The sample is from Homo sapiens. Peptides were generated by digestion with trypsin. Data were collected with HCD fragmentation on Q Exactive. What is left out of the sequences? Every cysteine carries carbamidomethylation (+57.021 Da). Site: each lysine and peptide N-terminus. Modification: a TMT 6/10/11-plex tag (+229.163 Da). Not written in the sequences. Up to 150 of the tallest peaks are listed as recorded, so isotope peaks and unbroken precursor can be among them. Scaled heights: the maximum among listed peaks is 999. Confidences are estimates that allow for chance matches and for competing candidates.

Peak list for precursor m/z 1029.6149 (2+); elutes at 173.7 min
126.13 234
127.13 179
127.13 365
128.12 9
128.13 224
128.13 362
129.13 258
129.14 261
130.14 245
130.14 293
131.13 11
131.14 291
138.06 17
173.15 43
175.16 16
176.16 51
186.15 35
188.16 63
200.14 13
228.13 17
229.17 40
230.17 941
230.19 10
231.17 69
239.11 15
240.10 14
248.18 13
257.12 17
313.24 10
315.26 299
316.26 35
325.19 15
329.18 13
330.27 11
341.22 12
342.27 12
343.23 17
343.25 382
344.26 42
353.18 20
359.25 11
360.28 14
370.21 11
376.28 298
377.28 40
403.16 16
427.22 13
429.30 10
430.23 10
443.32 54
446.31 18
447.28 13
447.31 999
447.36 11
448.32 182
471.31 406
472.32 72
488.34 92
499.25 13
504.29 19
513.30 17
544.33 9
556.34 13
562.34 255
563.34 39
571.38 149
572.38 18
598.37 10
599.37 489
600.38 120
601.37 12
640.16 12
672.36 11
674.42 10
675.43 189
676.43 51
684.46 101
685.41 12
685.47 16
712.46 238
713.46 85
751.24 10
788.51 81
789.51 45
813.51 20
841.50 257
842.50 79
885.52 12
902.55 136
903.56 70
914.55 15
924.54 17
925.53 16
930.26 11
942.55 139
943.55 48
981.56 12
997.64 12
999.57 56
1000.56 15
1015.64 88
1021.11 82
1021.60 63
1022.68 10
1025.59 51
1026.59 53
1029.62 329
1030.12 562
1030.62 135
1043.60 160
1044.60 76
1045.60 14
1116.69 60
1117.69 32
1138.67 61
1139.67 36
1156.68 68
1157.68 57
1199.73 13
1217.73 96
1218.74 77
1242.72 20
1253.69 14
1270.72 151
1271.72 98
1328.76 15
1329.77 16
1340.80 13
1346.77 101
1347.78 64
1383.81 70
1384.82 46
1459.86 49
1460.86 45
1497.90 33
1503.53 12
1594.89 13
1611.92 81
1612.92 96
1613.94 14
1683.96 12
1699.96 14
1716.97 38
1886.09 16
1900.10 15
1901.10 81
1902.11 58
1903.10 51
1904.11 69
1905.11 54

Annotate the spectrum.
447.31  y2
230.17  tag ion
1030.12  prec^2 iso1
599.37  b3
471.31  b2
343.25  b1
127.13  tag reporter
128.13  tag reporter
1029.62  prec^2
315.26  a1
376.28  y1
130.14  tag reporter
131.14  tag reporter
129.14  tag reporter
129.13  tag reporter
841.50  b5
562.34  y3
130.14  tag reporter
712.46  b4
126.13  tag reporter
128.13  tag reporter
675.43  y4
448.32  y2 iso1
127.13  tag reporter
1043.60  b7
1270.72  b9
571.38  a3
942.55  b6
902.55  y6
1030.62  prec^2 iso2
600.38  b3 iso1
684.46  a4
1346.77  y10
1271.72  b9 iso1
1612.92  b12 iso1
1217.73  y9
1015.64  y7
713.46  b4 iso1
1021.11  prec-NH3^2
1611.92  b12
788.51  y5
842.50  b5 iso1
1218.74  y9 iso1
1044.60  b7 iso1
472.32  b2 iso1
1383.81  b10
903.56  y6 iso1
231.17  tag ion iso1
1156.68  b8
1347.78  y10 iso1
1138.67  b8-H2O
1116.69  y8
1157.68  b8 iso1
443.32  a2
1026.59  b7-H2O iso1
1025.59  b7-H2O
676.43  y4 iso1
1459.86  y11
943.55  b6 iso1
1384.82  b10 iso1
1460.86  y11 iso1
789.51  y5 iso1
344.26  b1 iso1
377.28  y1 iso1
563.34  y3 iso1
1139.67  b8-H2O iso1
316.26  a1 iso1
1117.69  y8 iso1
1242.72  a9
813.51  a5
572.38  a3 iso1
228.13  int(LN)
257.12  int(QQ)
924.54  b6-H2O
685.47  a4 iso1
925.53  b6-H2O iso1
1329.77  y10-H2O iso1
914.55  a6
1328.76  y10-H2O
1045.60  b7 iso2
1253.69  b9-NH3
1594.89  b12-NH3
499.25  int(QQIE)
1199.73  y9-H2O
329.18  int(TLN)
200.14  int(LN-CO)
341.22  int(LNI)
885.52  y6-NH3
601.37  b3 iso2
359.25  y1-NH3
370.21  int(QQI)
131.13  tag reporter
430.23  int(TTLN)
429.30  y2-H2O
544.33  y3-H2O
128.12  tag reporter

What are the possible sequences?
IQQIETTLNILDAK - 99%

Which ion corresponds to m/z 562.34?
m/z: 562.34 | Ion: y3 | Description: the last 3 residues (DAK), charge 1+